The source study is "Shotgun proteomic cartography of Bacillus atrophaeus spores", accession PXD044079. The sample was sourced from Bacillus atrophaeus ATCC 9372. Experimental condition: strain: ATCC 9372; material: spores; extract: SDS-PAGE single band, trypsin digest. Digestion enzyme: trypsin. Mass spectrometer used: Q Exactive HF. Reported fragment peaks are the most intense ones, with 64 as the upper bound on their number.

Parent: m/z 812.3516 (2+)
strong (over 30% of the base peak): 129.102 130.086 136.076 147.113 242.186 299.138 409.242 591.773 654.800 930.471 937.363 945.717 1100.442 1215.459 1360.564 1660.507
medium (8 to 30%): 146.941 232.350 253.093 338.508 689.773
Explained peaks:
- imm. Y, 136.076
- y1-H2O+, 129.102
- y1+, 147.113
- y9++, 591.773
- a2+, 299.138
- b9+, 1215.459
- y3+, 409.242
- b7+, 937.363
- b8+, 1100.442
- y7+, 930.471
- y1-NH3+, 130.086
- b10++, 689.773
- internal DH, 253.093
Candidate: YYDHDKDYDYVK
Reliability: confident, 99%
Modified residues: none
Formula: C75H98N16O25
Theoretical neutral mass: 1622.6889 Da
Mass error: -0.2 ppm
Cleavages seen: 7 of 11
Source protein: Spore coat protein C (BATR1942_00610, A0ABM5LTD6)
Neutral mass: 1622.689 Da